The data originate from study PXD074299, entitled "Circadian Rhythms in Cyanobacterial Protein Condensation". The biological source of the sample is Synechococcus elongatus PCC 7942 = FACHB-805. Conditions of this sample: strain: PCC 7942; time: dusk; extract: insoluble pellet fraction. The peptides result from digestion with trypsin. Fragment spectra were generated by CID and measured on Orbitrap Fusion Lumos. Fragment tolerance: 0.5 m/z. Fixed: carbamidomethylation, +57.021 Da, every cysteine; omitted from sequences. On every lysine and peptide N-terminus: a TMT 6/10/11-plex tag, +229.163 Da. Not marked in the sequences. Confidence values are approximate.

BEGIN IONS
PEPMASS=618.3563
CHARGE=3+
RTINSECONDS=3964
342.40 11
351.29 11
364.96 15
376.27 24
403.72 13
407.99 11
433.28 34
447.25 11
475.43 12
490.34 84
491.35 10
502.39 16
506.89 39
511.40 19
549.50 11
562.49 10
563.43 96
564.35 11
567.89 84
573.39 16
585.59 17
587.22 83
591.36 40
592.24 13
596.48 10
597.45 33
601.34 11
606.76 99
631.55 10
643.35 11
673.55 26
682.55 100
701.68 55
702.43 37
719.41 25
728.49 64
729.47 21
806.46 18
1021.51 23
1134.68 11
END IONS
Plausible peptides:
1. TAQIYSQIQTGGK (99%)
Modified residues: only the fixed ones
Formula: C76[13C]8H139N19[15N]2O25
Precursor mass error: +0.6 ppm
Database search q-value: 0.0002
Observed mass: 1852.047 Da
Order not fixed by the main ion series: T1-I4
Assigned peaks:
  682.55 b10(2+)
  490.34 y3
  567.89 b8(2+)
  591.36 y4
  433.28 y2
  673.55 b10-H2O(2+)
  719.41 y5
  376.27 y1
  1021.51 b7
  511.40 b7(2+)
  806.46 b5
  502.39 b7-H2O(2+) or a3
  573.39 y4-H2O
  592.24 y4 iso1
  403.72 b5(2+)
  1134.68 b8
  643.35 b4
  447.25 b6(2+)
  491.35 y3 iso1